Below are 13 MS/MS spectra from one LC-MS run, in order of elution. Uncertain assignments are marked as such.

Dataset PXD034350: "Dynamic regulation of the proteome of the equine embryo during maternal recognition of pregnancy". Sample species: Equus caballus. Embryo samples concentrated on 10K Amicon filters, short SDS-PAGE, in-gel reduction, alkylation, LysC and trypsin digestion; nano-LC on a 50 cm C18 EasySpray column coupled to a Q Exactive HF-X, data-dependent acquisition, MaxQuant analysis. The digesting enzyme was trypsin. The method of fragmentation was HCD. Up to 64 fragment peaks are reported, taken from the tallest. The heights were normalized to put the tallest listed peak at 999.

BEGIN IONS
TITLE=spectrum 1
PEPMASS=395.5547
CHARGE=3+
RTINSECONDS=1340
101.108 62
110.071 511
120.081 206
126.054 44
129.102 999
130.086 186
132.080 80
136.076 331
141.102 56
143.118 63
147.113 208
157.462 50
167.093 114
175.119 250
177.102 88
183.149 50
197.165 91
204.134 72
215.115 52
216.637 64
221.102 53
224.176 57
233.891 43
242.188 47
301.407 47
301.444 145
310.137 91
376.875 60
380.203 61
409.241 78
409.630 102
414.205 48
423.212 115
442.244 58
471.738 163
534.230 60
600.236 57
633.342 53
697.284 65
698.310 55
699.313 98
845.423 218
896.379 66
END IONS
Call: KLPPDSHYVK via the M+1 peak
Reliability: confident, 99%
Other possibilities: none in contention
Peak assignments:
| m/z | ion |
|---|---|
| 129.102 | y1-H2O |
| 110.071 | imm. H |
| 136.076 | imm. Y |
| 845.423 | y7 |
| 147.113 | y1 |
| 130.086 | y1-NH3 |
| 471.738 | y8(2+) |
| 423.212 | y7(2+) |
| 699.313 | internal PDSHYV |
| 310.137 | internal PPD |
| 409.241 | y3 |
| 101.108 | a1 |
| 534.230 | internal PPDSH |
| 224.176 | b2-H2O |
| 633.342 | y5 |
| 414.205 | y7-H2O(2+) |
| 242.188 | b2 |

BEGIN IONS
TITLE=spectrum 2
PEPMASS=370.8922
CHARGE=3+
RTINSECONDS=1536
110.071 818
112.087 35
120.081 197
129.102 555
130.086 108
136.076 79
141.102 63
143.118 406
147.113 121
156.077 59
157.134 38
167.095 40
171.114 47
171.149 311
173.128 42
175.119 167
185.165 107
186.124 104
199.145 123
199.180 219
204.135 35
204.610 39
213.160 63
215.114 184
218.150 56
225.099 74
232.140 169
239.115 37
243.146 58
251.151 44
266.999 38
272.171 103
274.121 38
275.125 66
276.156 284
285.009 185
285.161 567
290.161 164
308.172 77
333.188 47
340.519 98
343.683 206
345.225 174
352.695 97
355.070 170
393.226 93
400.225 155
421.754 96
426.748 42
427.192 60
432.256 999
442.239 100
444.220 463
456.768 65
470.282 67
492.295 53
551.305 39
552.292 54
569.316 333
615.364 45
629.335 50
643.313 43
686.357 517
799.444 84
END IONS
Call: VVLIGGKPD(+57.02)R
Reliability: likely, 65%
Other possibilities: none in contention
Peak assignments:
| m/z | ion |
|---|---|
| 686.357 | y6 |
| 444.220 | y3 |
| 171.149 | a2 |
| 343.683 | y6(2+) |
| 175.119 | y1 |
| 400.225 | y7(2+) |
| 199.145 | b2 |
| 799.444 | y7 |
| 456.768 | y8(2+) |
| 427.192 | y3-NH3 |
| 243.146 | internal GGK |
| 629.335 | y5 |
| 112.087 | imm. R-NH3 |

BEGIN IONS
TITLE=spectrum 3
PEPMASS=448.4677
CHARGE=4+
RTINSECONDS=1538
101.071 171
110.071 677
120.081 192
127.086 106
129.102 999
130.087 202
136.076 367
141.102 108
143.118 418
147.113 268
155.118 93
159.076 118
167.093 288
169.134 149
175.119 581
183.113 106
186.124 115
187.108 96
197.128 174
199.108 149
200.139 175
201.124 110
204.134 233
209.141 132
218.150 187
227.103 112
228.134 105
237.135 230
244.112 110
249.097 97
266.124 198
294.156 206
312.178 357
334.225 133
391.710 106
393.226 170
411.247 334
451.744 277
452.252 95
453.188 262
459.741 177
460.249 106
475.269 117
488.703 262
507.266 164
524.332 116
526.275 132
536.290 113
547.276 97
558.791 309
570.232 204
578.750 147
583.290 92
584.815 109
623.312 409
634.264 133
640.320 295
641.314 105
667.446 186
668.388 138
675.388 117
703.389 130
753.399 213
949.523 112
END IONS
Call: HQADVC(+57.02)H(+57.02)AYQIVHR
Reliability: possible, 50%
Other possibilities: HQAD(+57.02)VC(+57.02)HAYQIVHR - unlikely, 25%
Peak assignments (top candidate):
| m/z | ion |
|---|---|
| 110.071 | imm. H |
| 175.119 | y1 |
| 136.076 | imm. Y |
| 312.178 | y2 |
| 411.247 | y3 |
| 488.703 | b8(2+) |
| 453.188 | b7(2+) |
| 570.232 | b9(2+) |
| 266.124 | b2 |
| 101.071 | imm. Q |
| 634.264 | b10(2+) |
| 524.332 | y4 |
| 249.097 | b2-NH3 |

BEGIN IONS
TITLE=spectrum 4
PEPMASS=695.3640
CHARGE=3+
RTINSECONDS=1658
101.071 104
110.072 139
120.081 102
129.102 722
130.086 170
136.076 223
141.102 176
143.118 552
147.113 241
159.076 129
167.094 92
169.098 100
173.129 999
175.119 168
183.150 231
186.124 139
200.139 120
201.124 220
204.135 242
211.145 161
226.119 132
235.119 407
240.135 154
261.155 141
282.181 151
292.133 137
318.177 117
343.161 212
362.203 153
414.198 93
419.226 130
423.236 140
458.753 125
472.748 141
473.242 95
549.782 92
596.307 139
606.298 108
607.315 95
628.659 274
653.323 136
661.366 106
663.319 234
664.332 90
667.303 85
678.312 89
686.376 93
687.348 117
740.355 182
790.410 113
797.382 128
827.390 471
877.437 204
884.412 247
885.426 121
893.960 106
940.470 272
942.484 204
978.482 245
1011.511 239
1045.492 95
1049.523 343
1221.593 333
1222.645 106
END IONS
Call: SLPHENK(+57.02)PLALSSYQTNK
Reliability: unlikely, 35%
Other possibilities: SLPH(+57.02)ENKPLALSSYQTNK - unlikely, 20%; SLPHE(+57.02)NKPLALSSYQTNK - unlikely, 10%
Peak assignments (top candidate):
| m/z | ion |
|---|---|
| 173.129 | a2 |
| 129.102 | y1-H2O |
| 827.390 | y7 |
| 628.659 | y16(3+) |
| 940.470 | y8 |
| 147.113 | y1 |
| 1011.511 | y9 |
| 663.319 | internal PHENK(+57.02) |
| 136.076 | imm. Y |
| 201.124 | b2 |
| 942.484 | y16(2+) |
| 740.355 | y6 |
| 130.086 | y1-NH3 |
| 362.203 | y3 |
| 282.181 | internal PLA |
| 261.155 | y2 |
| 596.307 | y15(3+) |
| 110.072 | imm. H |
| 653.323 | y5 |
| 893.960 | y15(2+) |
| 101.071 | imm. Q |
| 414.198 | y7(2+) |
| 678.312 | b6 |

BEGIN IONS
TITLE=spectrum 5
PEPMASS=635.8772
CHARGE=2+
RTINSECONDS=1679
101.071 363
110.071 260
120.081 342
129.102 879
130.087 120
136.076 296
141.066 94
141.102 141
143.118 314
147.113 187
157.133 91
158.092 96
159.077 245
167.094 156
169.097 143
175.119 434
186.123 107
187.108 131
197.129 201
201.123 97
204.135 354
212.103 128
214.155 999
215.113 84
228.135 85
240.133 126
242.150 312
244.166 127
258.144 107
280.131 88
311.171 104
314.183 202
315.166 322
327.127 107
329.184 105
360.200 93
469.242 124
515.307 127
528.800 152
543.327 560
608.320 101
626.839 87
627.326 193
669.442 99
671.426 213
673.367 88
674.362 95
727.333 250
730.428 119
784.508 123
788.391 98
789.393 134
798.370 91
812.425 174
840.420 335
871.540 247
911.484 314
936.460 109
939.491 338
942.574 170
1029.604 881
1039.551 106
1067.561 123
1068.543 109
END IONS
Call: (+57.02)-ALSASLKPGTIR
Reliability: likely, 65%
Other possibilities: none in contention
Peak assignments:
| m/z | ion |
|---|---|
| 214.155 | a2 |
| 1029.604 | y10 |
| 543.327 | y5 |
| 175.119 | y1 |
| 101.071 | a1 |
| 242.150 | b2 |
| 871.540 | y8 |
| 671.426 | y6 |
| 942.574 | y9 |
| 515.307 | y10(2+) |
| 469.242 | b5-H2O |
| 784.508 | y7 |
| 329.184 | b3 |
| 311.171 | b3-H2O |
| 158.092 | y1-NH3 |

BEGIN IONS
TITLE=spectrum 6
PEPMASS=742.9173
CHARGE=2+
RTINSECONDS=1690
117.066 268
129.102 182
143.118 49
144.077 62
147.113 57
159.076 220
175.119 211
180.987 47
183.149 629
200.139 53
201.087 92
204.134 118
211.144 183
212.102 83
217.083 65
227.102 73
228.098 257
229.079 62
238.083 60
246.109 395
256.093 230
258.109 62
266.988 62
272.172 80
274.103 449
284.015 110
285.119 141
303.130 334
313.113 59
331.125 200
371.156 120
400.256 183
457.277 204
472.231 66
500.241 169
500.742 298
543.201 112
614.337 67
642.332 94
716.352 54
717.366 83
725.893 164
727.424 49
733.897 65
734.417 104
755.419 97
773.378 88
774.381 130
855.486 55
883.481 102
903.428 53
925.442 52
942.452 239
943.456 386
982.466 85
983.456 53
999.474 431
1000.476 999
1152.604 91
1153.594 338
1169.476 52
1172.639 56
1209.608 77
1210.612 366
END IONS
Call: unidentified

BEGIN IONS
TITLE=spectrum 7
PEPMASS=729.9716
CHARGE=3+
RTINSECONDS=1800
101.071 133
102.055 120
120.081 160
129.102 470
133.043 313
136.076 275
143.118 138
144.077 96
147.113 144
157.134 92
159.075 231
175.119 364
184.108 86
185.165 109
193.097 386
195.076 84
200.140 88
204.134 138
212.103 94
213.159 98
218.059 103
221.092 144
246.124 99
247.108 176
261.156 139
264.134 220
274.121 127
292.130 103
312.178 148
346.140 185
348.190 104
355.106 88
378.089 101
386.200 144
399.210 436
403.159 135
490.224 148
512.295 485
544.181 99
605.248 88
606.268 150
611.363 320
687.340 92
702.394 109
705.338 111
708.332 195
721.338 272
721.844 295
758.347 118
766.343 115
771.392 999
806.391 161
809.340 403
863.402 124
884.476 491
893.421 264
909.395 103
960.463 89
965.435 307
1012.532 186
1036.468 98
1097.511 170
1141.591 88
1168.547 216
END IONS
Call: NPC(+57.02)GDNN(+0.98)GGC(+57.02)EQIC(+57.02)VLSHR
Reliability: likely, 80%
Other possibilities: NPC(+57.02)GDN(+0.98)NGGC(+57.02)EQIC(+57.02)VLSHR - unlikely, 10%
Peak assignments (top candidate):
| m/z | ion |
|---|---|
| 771.392 | y6 |
| 884.476 | y7 |
| 512.295 | y4 |
| 399.210 | y3 |
| 175.119 | y1 |
| 611.363 | y5 |
| 133.043 | imm. C(cam) |
| 708.332 | y12(2+) |
| 1012.532 | y8 |
| 312.178 | y2 |
| 386.200 | y6(2+) |
| 101.071 | imm. Q |
| 102.055 | imm. E |
| 544.181 | b5 |
| 212.103 | b2 |
| 355.106 | b3-NH3 |
| 184.108 | a2 |
| 195.076 | b2-NH3 |

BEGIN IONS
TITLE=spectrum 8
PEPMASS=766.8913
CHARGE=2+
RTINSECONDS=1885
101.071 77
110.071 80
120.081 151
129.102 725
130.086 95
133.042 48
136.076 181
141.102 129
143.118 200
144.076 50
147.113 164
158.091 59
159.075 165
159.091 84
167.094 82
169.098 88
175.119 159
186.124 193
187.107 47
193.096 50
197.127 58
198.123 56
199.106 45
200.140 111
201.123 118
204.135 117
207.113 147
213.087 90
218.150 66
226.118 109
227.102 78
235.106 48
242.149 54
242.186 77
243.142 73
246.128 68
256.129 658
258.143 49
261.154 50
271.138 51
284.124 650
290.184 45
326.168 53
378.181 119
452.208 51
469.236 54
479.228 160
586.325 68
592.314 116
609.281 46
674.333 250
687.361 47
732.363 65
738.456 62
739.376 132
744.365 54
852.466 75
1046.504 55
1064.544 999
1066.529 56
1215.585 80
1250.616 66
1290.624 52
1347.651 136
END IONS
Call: GKPE(+57.02)PDIFLTC(+57.02)AK
Reliability: probable, 90%
Other possibilities: none in contention
Peak assignments:
| m/z | ion |
|---|---|
| 1064.544 | y9 |
| 129.102 | y1-H2O |
| 674.333 | y11(2+) |
| 186.124 | b2 |
| 147.113 | y1 |
| 479.228 | y4 |
| 120.081 | imm. F |
| 1347.651 | y11 |
| 739.376 | y6 |
| 378.181 | y3 |
| 201.123 | y2-NH3 |
| 592.314 | y5 |
| 200.140 | y2-H2O |
| 130.086 | y1-NH3 |
| 169.098 | b2-NH3 |
| 852.466 | y7 |
| 586.325 | internal PDIFL |
| 218.150 | y2 |
| 1250.616 | y10 |
| 469.236 | b4 |
| 326.168 | internal PDI |
| 452.208 | b4-NH3 |
| 133.042 | imm. C(cam) |

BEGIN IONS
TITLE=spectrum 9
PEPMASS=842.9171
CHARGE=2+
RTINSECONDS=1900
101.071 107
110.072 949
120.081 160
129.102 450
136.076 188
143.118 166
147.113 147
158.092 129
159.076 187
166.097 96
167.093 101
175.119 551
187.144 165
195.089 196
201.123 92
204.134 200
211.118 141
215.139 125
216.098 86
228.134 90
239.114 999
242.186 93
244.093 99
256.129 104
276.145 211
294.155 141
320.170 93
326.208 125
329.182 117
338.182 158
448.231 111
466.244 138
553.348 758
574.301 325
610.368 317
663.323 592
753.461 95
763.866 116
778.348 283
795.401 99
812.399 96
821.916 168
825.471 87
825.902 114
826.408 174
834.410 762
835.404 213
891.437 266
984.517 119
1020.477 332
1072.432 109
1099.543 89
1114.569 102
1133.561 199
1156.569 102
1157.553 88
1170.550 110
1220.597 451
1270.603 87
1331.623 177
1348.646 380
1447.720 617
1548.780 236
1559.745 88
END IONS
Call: TLNEAD(+57.02)C(+57.02)ATVPPAIR
Reliability: possible, 45%
Other possibilities: TLNE(+57.02)ADC(+57.02)ATVPPAIR - unlikely, 25%
Peak assignments (top candidate):
| m/z | ion |
|---|---|
| 834.410 | parent-NH3(2+) |
| 553.348 | y5 |
| 175.119 | y1 |
| 187.144 | a2 |
| 158.092 | y1-NH3 |
| 215.139 | b2 |
| 329.182 | b3 |
| 1156.569 | y10 |
| 753.461 | y7 |

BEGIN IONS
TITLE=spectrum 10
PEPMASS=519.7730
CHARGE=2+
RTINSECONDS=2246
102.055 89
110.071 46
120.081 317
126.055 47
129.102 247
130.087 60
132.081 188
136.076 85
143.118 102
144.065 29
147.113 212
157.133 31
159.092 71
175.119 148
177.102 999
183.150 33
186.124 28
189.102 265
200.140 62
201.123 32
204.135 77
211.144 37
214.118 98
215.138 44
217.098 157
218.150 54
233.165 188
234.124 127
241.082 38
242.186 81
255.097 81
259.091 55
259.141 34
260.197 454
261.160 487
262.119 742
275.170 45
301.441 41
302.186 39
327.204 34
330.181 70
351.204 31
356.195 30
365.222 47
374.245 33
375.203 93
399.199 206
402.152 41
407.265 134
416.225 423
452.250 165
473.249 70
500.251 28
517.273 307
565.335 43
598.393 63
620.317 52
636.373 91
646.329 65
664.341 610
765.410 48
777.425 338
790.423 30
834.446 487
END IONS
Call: (+57.02)-FGLFTPGSR
Reliability: probable, 85%
Other possibilities: none in contention
Peak assignments:
| m/z | ion |
|---|---|
| 177.102 | a1 |
| 262.119 | b2 |
| 664.341 | y6 |
| 834.446 | y8 |
| 261.160 | internal LF |
| 416.225 | y4 |
| 777.425 | y7 |
| 120.081 | imm. F |
| 517.273 | y5 |
| 399.199 | y4-NH3 |
| 233.165 | internal LF-CO |
| 175.119 | y1 |
| 234.124 | a2 |
| 375.203 | b3 |
| 646.329 | y6-H2O |
| 259.141 | y5(2+) |
| 500.251 | y5-NH3 |

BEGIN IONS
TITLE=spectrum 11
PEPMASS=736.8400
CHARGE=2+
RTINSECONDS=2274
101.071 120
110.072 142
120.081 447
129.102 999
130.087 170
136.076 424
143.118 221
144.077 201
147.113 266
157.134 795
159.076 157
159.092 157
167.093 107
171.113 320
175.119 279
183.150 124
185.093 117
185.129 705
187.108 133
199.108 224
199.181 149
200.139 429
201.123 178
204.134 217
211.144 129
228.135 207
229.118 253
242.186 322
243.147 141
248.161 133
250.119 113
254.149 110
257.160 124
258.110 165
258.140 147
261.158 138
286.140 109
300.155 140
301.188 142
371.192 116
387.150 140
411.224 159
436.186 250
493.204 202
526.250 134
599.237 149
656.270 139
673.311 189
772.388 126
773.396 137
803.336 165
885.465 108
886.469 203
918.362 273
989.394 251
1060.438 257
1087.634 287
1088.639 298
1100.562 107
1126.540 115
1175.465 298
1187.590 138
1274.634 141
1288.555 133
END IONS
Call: ALLDAADFYC(+57.02)E(+57.02)K
Reliability: likely, 70%
Other possibilities: none in contention
Peak assignments:
| m/z | ion |
|---|---|
| 129.102 | y1-H2O |
| 157.134 | a2 |
| 185.129 | b2 |
| 120.081 | imm. F |
| 136.076 | imm. Y |
| 1175.465 | y9 |
| 918.362 | y6 |
| 147.113 | y1 |
| 1060.438 | y8 |
| 989.394 | y7 |
| 493.204 | y3 |
| 130.087 | y1-NH3 |
| 258.110 | internal DAA |
| 803.336 | y5 |
| 300.155 | internal LDA |
| 656.270 | y4 |
| 1288.555 | y10 |
| 371.192 | internal LDAA |

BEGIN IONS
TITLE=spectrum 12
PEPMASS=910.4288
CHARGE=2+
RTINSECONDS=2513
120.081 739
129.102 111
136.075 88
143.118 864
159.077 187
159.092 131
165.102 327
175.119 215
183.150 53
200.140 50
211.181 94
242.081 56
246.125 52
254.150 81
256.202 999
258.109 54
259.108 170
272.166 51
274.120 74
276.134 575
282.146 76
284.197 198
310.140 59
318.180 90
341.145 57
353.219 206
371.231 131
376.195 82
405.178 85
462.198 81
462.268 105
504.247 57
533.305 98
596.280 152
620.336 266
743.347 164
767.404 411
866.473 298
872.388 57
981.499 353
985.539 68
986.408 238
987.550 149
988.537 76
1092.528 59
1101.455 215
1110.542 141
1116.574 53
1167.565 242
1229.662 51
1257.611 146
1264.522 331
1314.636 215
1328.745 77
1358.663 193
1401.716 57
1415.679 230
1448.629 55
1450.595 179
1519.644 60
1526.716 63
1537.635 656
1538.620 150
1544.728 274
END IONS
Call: FQE(+57.02)TFEDVFSASSLR
Reliability: likely, 70%
Other possibilities: none in contention
Peak assignments:
| m/z | ion |
|---|---|
| 120.081 | imm. F |
| 276.134 | b2 |
| 767.404 | y7 |
| 981.499 | y9 |
| 866.473 | y8 |
| 1544.728 | y13 |
| 620.336 | y6 |
| 175.119 | y1 |
| 1358.663 | y12 |
| 259.108 | b2-NH3 |
| 1257.611 | y11 |
| 1110.542 | y10 |
| 462.268 | y4 |
| 533.305 | y5 |
| 462.198 | b3 |
| 1526.716 | y13-H2O |
| 1092.528 | y10-H2O |

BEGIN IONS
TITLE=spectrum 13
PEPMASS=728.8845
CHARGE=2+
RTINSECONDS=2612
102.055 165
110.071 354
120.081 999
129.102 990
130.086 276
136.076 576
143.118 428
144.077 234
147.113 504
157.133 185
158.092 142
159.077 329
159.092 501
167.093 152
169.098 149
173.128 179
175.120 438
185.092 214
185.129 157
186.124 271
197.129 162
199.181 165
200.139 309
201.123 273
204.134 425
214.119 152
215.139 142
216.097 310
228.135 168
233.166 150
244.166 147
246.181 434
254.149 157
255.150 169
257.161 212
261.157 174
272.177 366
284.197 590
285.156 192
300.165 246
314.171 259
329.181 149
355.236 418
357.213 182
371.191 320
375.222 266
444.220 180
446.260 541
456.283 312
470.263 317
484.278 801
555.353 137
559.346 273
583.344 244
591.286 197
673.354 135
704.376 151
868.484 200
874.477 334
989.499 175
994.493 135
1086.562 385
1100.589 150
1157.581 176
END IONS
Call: WLAPDGLIFPD(+57.02)R
Reliability: likely, 75%
Other possibilities: none in contention
Peak assignments:
| m/z | ion |
|---|---|
| 120.081 | imm. F |
| 284.197 | internal GLI |
| 159.092 | imm. W |
| 175.120 | y1 |
| 1086.562 | y9 |
| 272.177 | a2 |
| 874.477 | y7 |
| 300.165 | b2 |
| 591.286 | y4 |
| 444.220 | y3 |
| 1157.581 | y10 |
| 989.499 | y8 |
| 704.376 | y5 |
| 158.092 | y1-NH3 |